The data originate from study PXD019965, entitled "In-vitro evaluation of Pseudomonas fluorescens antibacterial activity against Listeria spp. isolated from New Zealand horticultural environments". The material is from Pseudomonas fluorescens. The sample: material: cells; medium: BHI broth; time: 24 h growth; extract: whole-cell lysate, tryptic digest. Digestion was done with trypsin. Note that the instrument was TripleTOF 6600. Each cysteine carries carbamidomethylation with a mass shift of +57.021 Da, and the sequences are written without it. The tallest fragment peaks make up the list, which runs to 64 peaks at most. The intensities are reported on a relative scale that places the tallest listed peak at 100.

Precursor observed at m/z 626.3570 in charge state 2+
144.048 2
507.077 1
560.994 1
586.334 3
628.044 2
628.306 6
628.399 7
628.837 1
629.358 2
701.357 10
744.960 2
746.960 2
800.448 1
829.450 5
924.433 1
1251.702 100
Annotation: y6 586.334 | y7 +D 701.357 | y8 +K 829.450 | precursor 1251.702
Sequence: (-17.03)-QVLVKDGVAPSR
Match probability: 90%
Other candidates: none
PTMs: cyclisation to pyroglutamate on the N-terminus
Chemical formula: C55H94N16O17
Calculated monoisotopic mass: 1250.6983 Da
Error: +0.9 ppm
Share of listed intensity explained: 81%
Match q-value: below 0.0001
Neutral mass: 1250.699 Da
Residues the ladder does not order: Q1-V4, G7-R12